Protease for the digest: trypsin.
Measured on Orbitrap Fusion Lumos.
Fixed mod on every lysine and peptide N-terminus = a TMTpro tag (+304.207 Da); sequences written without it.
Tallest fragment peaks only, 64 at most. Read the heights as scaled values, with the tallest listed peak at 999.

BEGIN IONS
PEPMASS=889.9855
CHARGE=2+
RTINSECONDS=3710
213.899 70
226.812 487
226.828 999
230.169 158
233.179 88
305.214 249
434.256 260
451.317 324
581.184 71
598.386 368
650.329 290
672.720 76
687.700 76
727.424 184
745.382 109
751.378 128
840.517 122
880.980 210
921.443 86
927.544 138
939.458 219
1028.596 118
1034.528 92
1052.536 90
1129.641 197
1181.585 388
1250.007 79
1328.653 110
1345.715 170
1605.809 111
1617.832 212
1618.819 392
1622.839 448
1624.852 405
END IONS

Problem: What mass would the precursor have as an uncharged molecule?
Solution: 1777.956 Da, found by subtracting 1.00728 from the m/z and multiplying the difference by 2.

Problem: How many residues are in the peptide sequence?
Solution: Residues: 10.

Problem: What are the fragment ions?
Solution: [(451.317, "y1"), (598.386, "y2"), (727.424, "y3"), (840.517, "y4"), (927.544, "y5"), (1028.596, "y6"), (1129.641, "y7"), (1345.715, "y9"), (434.256, "b1"), (650.329, "b3"), (751.378, "b4"), (939.458, "b6"), (1052.536, "b7"), (1181.585, "b8"), (1328.653, "b9"), (921.443, "b6-H2O"), (1034.528, "b7-H2O"), (880.980, "precursor-H2O^2"), (305.214, "whole tag")]

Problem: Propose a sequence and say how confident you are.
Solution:
- ETDTTSLEFK (prob. 0.99)

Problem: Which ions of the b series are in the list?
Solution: b1, b3, b4, b6, b7, b8 and b9.

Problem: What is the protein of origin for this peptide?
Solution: Fibronectin type-III domain-containing protein (Bd1117, Q6MNW3), residues 120 to 129.